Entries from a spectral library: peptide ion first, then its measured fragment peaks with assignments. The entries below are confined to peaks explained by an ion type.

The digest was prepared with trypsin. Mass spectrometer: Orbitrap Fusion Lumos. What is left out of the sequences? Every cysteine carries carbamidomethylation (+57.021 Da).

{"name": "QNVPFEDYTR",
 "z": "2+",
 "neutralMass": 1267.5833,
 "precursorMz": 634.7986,
 "peak_list": [[101.071,28,"a1"],[120.080,27,"imm. F"],[175.119,37,"y1"],[217.133,44,"int(PF-CO)"],[225.098,152,"b2-H2O"],[226.081,89,"b2-NH3"],[243.108,176,"b2"],[245.128,20,"int(PF)"],[324.166,71,"b3-H2O"],[325.148,35,"b3-NH3"],[342.176,73,"b3"],[439.229,98,"b4"],[489.194,19,"int(PFED)"],[554.256,62,"y4"],[683.298,78,"y5"],[830.367,145,"b7"],[910.394,25,"y7-NH3"],[927.418,999,"y7"],[1026.487,105,"y8"],[1140.530,25,"y9"]]}
Estimated probability: 0.99

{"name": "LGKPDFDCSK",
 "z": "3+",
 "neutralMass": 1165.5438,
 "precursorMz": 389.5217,
 "peak_list": [[120.081,91,"imm. F"],[129.102,999,"y1-H2O"],[130.086,156,"y1-NH3"],[141.102,39,"b3-H2O++"],[147.113,449,"y1"],[185.092,48,"int(PD-CO)"],[186.123,183,"int(GK)"],[213.086,107,"int(PD)"],[234.145,65,"y2"],[394.176,205,"y3"],[475.182,127,"int(PDFD)"],[509.201,138,"y4"],[656.269,304,"y5"],[771.296,281,"y6"],[850.336,46,"y7-H2O"],[868.348,887,"y7"]]}
Estimated probability: 0.99

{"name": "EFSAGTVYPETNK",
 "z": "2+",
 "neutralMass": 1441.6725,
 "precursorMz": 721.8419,
 "peak_list": [[120.081,100,"imm. F"],[129.102,63,"y1-H2O"],[159.076,60,"int(SA)"],[227.102,53,"int(PE)"],[249.123,456,"a2"],[259.107,140,"b2-H2O"],[261.155,90,"y2"],[277.118,112,"b2"],[346.139,220,"b3-H2O"],[362.203,198,"y3"],[417.176,67,"b4-H2O"],[570.287,70,"y5-H2O"],[571.273,111,"y5-NH3"],[575.244,66,"b6-H2O"],[588.298,999,"y5"],[733.349,53,"y6-H2O"],[734.339,53,"y6-NH3"],[751.361,521,"y6"],[850.429,152,"y7"],[951.477,96,"y8"],[990.488,118,"y9-H2O"],[1008.497,293,"y9"],[1079.535,95,"y10"],[1166.566,157,"y11"]]}
Estimated probability: 0.99

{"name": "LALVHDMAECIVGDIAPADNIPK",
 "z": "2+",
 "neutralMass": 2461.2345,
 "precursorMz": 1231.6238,
 "peak_list": [[110.071,171,"imm. H"],[129.102,121,"y1-H2O"],[147.113,140,"y1"],[169.097,88,"int(AP)"],[185.128,198,"b2"],[226.154,141,"y2-H2O"],[244.165,999,"y2"],[253.094,210,"int(HD)"],[284.124,220,"int(PAD)"],[298.211,284,"b3"],[352.160,86,"int(VHD)"],[398.166,533,"int(PADN)"],[465.243,88,"int(LVHD)"],[471.292,117,"y4"],[506.346,109,"a5"],[511.250,506,"int(PADNI)"],[534.341,168,"b5"],[649.366,404,"b6"],[754.410,550,"y7"],[780.403,270,"b7"],[825.451,250,"y8"],[851.440,196,"b8"],[938.526,132,"y9"],[980.485,380,"b9"],[1110.577,133,"y11"],[1140.509,439,"b10"],[1209.637,122,"y12"],[1253.589,347,"b11"],[1352.663,295,"b12"],[1524.726,161,"b14"]]}
Estimated probability: 0.99